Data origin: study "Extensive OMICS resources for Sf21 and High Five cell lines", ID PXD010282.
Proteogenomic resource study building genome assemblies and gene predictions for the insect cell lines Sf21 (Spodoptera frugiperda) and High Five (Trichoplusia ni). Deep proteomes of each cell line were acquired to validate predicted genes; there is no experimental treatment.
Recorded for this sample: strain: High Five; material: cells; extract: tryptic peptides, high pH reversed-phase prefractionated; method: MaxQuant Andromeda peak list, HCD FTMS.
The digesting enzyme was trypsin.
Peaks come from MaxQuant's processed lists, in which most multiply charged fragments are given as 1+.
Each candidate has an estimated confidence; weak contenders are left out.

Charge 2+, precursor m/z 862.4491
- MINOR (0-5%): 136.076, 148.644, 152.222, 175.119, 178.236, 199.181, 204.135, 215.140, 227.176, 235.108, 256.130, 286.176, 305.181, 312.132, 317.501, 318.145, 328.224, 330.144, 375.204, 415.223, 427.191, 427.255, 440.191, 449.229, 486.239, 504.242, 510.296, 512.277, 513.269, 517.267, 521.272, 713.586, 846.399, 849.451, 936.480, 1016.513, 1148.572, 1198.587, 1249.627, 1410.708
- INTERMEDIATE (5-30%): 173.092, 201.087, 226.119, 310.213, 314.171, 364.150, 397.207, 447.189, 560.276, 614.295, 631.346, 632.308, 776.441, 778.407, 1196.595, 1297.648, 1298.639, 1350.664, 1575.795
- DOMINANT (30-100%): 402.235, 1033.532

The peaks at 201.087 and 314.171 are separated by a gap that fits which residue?
A gap of 113.084 fits leucine or isoleucine (L/I), residue mass 113.084.

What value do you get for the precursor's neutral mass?
1722.884 Da, from (m/z − 1.00728) × 2.

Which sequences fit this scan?
AEILTYPSAFTQPTGK, near certain

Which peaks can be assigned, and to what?
y2 = 204.135; y3 = 305.181; y4 = 402.235; y6 = 631.346; y7 = 778.407; y8 = 849.451; y9 = 936.480; y10 = 1033.532; y10^2 = 517.267; y11 = 1196.595; y12 = 1297.648; b2 = 201.087; b3 = 314.171; b4 = 427.255; y5-H2O = 512.277; y5-NH3 = 513.269; y10-NH3 = 1016.513; b5-H2O = 510.296; a2 = 173.092; a3 = 286.176; IL-CO internal = 199.181; LT internal = 215.140; QP internal = 226.119; IL internal = 227.176; PSA internal = 256.130; ILT-H2O internal = 310.213; ILT internal = 328.224; PSAFT internal = 504.242; PSAFTQ internal = 632.308; imm. Y = 136.076

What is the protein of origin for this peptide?
Nitrilase and fragile histidine triad fusion protein NitFhit (LOC113502432, A0A7E5WHF4, Trichoplusia ni), residues 203 to 218.

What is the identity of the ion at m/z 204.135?
That peak, m/z 204.135, is y2: the last 2 residues (GK), charge 1+.

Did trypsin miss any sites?
The peptide contains none.

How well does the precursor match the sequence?
The deviation from the calculated m/z of 862.4487 is +0.5 ppm.